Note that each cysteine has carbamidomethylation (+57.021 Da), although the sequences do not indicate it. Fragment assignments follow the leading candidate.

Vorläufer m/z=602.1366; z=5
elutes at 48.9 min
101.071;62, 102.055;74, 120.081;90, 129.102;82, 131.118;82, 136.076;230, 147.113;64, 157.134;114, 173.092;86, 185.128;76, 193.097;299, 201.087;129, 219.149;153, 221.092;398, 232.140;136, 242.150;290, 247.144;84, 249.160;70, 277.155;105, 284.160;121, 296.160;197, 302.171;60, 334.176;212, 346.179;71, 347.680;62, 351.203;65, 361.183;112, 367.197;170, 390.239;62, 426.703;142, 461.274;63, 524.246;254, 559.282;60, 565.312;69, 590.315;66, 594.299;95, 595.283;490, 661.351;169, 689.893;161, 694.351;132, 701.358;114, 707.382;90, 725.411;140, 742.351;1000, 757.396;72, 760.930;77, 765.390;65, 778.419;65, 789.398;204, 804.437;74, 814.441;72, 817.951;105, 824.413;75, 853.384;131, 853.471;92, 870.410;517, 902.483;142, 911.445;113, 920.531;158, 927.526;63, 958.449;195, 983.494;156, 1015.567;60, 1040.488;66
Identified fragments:
101.07	imm. Q
102.06	a1
129.10	y1-H2O
147.11	y1
173.09	a2
201.09	b2
296.16	b3-H2O
367.20	b4-H2O
689.89	y13²⁺
725.41	y14²⁺
760.93	y15²⁺
817.95	y16²⁺
853.47	y17²⁺
920.53	y9
Interpretation: EALAIAVSHAGAPIANAATQTKPLHIGNAAK
Confidence: fairly high
Mods: none
Matched intensity: 17%
Bonds covered: 8 of 30
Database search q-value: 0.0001
Protein match: Cis-aconitate decarboxylase (Acod1, P54987)
Protein positions: 186-216
Probably co-isolated: GYLQFAYEGR, charge 2, m/z 602.29; its peaks: b2 221.09, y2 232.14, b3 334.18, y3 361.18, y4 524.25, y5 595.28, y6 742.35, y7 870.41, y8 983.49

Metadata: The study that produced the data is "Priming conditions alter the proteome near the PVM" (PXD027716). Source species: Mus musculus. The study maps proteins near the Toxoplasma gondii parasitophorous vacuole membrane in infected mouse bone marrow-derived dendritic cells primed in different ways (unprimed, Pam3CSK4, IFN gamma, IFN gamma plus Pam3CSK4). Vacuole membrane regions or GBP2-positive vacuole regions were photo-biotinylated by AutoSTOMP, enriched and identified by label-free proteomics. Only one run is deposited here. The sample: strain: T. gondii ME49 expressing GFP and luciferase; material: bone marrow-derived dendritic cells; treatment: Toxoplasma gondii infection; time: 2 h post-infection. The peptides come from proteins digested with trypsin. MS2 spectra: HCD, acquired on Q Exactive HF.